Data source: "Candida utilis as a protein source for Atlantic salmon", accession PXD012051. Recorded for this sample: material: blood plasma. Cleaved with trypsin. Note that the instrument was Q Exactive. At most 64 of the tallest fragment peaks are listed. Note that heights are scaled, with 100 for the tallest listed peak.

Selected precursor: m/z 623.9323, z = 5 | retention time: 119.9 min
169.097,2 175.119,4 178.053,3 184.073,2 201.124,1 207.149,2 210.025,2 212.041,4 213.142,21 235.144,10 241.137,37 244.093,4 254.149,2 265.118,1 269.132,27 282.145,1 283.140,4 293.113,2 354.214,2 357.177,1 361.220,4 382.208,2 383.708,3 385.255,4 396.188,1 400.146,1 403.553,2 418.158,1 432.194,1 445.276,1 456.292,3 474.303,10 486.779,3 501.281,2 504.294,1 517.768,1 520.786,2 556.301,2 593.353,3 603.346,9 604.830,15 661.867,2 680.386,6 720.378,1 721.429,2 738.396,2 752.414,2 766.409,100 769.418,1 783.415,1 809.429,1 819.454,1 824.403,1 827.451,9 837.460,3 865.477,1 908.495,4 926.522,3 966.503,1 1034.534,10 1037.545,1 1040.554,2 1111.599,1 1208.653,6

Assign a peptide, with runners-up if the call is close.
GVPHLFSVALSDNTLDQLPANVFSHAPLR (0.99)

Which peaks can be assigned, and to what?
175.119  y1 +R
385.255  y3 +PL
456.292  y4 +A
593.353  y5 +H
680.386  y6 +S
827.451  y7 +F
926.522  y8 +V
1040.554  y9 +N
520.786  y9 2+
1111.599  y10 +A
556.301  y10 2+
1208.653  y11 +P
604.830  y11 2+
403.553  y11 3+
254.149  b3 +GVP
504.294  b5 +HL
738.396  b7 +FS
837.460  b8 +V
908.495  b9 +A
809.429  y7-H2O
720.378  b7-H2O
819.454  b8-H2O
283.140  internal-PAN
357.177  internal-LDQ
382.208  internal-PANV
418.158  internal-SDNT